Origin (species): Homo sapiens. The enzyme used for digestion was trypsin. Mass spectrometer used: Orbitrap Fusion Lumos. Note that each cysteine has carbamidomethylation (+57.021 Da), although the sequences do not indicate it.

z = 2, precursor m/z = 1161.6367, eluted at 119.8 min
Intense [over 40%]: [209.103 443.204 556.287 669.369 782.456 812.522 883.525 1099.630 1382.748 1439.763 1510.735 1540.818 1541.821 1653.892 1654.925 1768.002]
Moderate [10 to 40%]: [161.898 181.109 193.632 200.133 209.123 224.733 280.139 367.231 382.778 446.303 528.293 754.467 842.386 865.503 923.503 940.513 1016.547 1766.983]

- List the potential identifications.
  {"HAAYILLTGPADSEAPGLVSVIK": 0.99}

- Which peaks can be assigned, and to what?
  y8 812.522
y15 1439.763
b4 443.204
b5 556.287
b6 669.369
y16 isotope 1541.821
y16 1540.818
b7 782.456
b2 209.103
y14 1382.748
b15 1510.735
y17 1653.892
y11 1099.630
b3 280.139
y18 1766.983
b9 940.513
a5 528.293
a2 181.109
internal PGLV 367.231

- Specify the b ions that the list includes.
  b2, b3, b4, b5, b6, b7, b9 and b15.